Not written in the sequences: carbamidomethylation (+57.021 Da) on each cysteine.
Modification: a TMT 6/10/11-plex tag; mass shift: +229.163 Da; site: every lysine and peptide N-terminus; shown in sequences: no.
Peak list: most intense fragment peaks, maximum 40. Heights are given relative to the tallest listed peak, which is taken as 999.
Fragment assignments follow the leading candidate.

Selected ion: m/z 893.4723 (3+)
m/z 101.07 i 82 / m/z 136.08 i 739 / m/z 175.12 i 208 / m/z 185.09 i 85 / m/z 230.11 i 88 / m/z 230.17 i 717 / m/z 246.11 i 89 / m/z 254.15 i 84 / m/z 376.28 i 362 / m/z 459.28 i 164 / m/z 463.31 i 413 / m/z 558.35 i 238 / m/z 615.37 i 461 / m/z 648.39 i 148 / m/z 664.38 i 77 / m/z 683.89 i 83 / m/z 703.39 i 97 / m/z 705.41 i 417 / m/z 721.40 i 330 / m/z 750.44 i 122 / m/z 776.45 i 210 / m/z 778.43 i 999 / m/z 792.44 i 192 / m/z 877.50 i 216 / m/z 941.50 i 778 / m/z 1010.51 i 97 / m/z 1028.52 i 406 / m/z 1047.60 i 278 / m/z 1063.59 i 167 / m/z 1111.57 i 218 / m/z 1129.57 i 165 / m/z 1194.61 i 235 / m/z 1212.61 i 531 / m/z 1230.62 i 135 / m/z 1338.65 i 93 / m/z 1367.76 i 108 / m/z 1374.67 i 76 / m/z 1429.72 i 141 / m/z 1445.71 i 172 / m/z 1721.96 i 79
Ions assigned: {"101.07": "Imm-Q", "136.08": "Imm-Y", "230.11": "TAG internal", "230.17": "cleaved tag", "376.28": "y1", "463.31": "y2", "648.39": "y4", "705.41": "y5", "776.45": "y6", "877.50": "y7", "1047.60": "y9", "1374.67": "b11", "1445.71": "b12"}
Proposed sequence: GSTVGYYSTTQASVGLTAGGQSK
Probability: 0.90
Other candidates: -
Modifications: only the fixed ones; Molecular formula: C110[13C]8H190N28[15N]2O40; Calculated monoisotopic mass: 2677.3965 Da; Mass error: -0.5 ppm; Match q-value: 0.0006; Source protein: Ysc84 actin-binding domain-containing protein (CNECB9_3260005, A0A1K0IHZ4); Protein positions: 97-119; Taxon: Cupriavidus necator

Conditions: The material is from Cupriavidus necator H16. Experimental condition: strain: H16; material: cells. Proteins were digested with trypsin. Instrument of acquisition: Q Exactive. Charge deconvolution was applied to those fragments whose charge was readable.